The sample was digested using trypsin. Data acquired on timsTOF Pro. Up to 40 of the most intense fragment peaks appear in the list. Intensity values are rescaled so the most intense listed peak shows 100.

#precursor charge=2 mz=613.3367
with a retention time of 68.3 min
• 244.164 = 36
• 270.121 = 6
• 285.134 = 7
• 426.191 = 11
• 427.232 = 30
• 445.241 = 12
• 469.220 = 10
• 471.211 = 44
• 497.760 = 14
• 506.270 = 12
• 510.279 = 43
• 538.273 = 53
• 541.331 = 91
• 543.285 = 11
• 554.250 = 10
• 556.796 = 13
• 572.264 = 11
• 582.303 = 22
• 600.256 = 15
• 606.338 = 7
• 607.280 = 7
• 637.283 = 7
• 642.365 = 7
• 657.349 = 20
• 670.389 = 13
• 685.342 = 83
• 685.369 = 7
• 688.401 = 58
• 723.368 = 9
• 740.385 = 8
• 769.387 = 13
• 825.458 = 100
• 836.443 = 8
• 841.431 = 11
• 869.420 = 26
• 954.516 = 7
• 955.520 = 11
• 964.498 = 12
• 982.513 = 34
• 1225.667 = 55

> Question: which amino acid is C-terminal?
Lysine, written K.

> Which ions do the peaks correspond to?
244.16 = y2 | 541.33 = y5 | 688.40 = y6 | 825.46 = y7 | 506.27 = y8++ | 556.80 = y9++ | 538.27 = b4 | 685.34 = b5 | 869.42 = b7 | 982.51 = b8 | 670.39 = y6-H2O | 497.76 = y8-NH3++ | 964.50 = b8-H2O | 510.28 = a4 | 657.35 = a5 | 841.43 = a7 | 954.52 = a8 | 1225.67 = p | 285.13 = int HF | 445.24 = int FPSL | 469.22 = int HFPS | 471.21 = int WHF

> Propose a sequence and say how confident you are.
{"LTWHFPSLPK": "99%"}

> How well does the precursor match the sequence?
Calculated m/z: 613.3400; error: -5.4 ppm.